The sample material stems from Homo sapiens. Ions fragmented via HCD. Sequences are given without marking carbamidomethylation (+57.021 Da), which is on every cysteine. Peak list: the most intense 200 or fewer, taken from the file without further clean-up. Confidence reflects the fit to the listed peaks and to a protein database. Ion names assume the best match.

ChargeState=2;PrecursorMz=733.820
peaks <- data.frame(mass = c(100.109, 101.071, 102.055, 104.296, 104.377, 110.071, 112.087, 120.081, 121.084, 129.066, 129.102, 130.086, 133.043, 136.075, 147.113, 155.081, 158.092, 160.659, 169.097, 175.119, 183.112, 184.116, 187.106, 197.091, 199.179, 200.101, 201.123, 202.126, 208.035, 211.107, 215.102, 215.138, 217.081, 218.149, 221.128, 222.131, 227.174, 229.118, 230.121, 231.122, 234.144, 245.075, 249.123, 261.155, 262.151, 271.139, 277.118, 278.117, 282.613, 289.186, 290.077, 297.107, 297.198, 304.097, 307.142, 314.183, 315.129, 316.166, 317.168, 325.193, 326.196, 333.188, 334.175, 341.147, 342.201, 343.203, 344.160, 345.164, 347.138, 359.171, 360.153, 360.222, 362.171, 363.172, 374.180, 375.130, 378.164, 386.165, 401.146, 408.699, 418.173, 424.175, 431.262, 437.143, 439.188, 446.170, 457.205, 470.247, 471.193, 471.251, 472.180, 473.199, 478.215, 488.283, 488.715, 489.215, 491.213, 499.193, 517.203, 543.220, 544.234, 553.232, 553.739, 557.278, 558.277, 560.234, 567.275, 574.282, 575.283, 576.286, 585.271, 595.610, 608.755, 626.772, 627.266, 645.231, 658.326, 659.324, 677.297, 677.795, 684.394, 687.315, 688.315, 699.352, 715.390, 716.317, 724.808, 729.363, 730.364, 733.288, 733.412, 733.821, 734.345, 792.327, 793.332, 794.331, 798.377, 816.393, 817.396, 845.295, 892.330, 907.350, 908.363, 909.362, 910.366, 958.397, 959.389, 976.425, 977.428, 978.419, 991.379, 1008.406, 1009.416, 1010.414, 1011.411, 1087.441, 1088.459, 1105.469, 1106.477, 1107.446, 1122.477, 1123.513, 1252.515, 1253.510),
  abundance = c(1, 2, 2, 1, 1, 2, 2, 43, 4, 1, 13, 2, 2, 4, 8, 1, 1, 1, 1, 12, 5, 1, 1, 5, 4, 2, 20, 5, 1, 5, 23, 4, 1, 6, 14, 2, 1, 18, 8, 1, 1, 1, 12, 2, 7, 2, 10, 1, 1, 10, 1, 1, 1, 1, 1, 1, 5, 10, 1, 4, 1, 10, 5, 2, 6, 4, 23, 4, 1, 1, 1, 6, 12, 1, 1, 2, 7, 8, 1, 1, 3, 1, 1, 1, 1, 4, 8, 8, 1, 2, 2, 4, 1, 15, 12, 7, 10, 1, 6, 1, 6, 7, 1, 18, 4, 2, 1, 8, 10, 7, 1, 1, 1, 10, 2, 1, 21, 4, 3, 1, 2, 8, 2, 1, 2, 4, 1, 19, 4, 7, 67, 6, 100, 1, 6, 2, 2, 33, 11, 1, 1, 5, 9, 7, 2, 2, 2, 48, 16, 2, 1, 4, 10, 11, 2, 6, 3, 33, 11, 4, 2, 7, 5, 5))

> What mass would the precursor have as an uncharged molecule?
Neutral mass = 2 × (m/z − 1.00728) = 1465.625 Da.

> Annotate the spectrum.
976.425 y9, 120.081 imm. F, 816.393 y8, 1105.469 y10, 344.160 b3-H2O, 215.102 b2, 658.326 y6, 729.363 y7, 557.278 y5, 977.428 y9 iso1, 221.128 TF-CO internal, 362.171 b3, 249.123 TF internal, 175.119 y1, 488.715 y9++, 1106.477 y10 iso1, 817.396 y8 iso1, 277.118 FE internal, 333.188 y3, 491.213 b4, 626.772 y11++, 470.247 y4, 262.151 y2, 489.215 y9++ iso1, 378.164 TFE internal, 553.232 y10++, 544.234 y10-H2O++, 733.821 p++, 334.175 a3, 197.091 b2-H2O, 659.324 y6 iso1, 345.164 b3-H2O iso1, 558.277 y5 iso1, 730.364 y7 iso1, 473.199 b4-H2O, 121.084 imm. F iso1, 677.297 y12++, 102.055 imm. E, 133.043 imm. C(cam), 798.377 y8-H2O, 110.071 imm. H, 112.087 imm. R-NH3, 222.131 TF-CO internal iso1, 471.251 y4 iso1, 724.808 p-H2O++, 677.795 y12++ iso1, 187.106 a2, 158.092 y1-NH3, 408.699 y8++, 360.153 TFE-H2O internal, 363.172 b3 iso1

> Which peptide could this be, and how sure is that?
1. [+42.0106]-ATFECSATSHASR, 0.99

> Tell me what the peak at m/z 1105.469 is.
m/z 1105.469 is labelled y10, which refers to the last 10 residues (ECSATSHASR), charge 1+.

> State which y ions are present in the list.
y1, y2, y3, y4, y5, y6, y7, y8, y9, y10, y11 and y12.